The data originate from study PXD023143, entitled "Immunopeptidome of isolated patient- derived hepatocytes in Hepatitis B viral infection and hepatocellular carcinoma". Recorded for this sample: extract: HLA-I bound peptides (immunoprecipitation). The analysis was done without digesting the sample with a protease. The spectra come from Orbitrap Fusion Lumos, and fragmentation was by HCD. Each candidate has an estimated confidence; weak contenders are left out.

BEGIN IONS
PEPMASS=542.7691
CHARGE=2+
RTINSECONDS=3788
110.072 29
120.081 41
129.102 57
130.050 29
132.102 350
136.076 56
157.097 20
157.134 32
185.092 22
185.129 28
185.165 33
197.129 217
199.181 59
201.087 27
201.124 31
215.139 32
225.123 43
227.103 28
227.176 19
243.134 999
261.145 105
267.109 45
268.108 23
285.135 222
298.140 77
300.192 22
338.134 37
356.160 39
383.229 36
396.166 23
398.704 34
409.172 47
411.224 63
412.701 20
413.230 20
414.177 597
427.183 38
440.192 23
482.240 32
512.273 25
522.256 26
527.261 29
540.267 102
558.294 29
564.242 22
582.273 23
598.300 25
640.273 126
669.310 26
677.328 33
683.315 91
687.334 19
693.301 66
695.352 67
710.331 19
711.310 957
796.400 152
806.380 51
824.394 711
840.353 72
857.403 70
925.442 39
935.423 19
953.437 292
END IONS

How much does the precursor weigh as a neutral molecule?
The value is 1083.524 Da, the product of (m/z − 1.00728) and 2.

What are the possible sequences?
FHEPEAIEL
Reliability: 0.99
Also possible: nothing close

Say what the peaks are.
110.072 [imm(H)], 120.081 [imm(F)], 132.102 [y(1)], 157.134 [internal-AI-CO], 185.129 [internal-AI], 201.087 [internal-EA], 227.103 [internal-EP], 243.134 [y(2)-H2O], 261.145 [y(2)], 267.109 [internal-HE], 285.135 [b(2)], 298.140 [internal-PEA], 356.160 [b(6)^2], 396.166 [b(3)-H2O], 411.224 [internal-PEAI], 412.701 [b(7)^2], 414.177 [b(3)], 427.183 [internal-EPEA], 540.267 [internal-PEAIE], 640.273 [b(5)], 683.315 [a(6)], 693.301 [b(6)-H2O], 711.310 [b(6)], 796.400 [a(7)], 806.380 [b(7)-H2O], 824.394 [b(7)], 925.442 [a(8)], 935.423 [b(8)-H2O], 953.437 [b(8)]

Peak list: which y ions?
y1 and y2.

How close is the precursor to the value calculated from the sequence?
We calculate m/z 542.7691, so the error is 0.0 ppm.

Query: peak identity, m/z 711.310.
The identity of the m/z 711.310 peak is b(6): the first 6 residues (FHEPEA), charge 1+.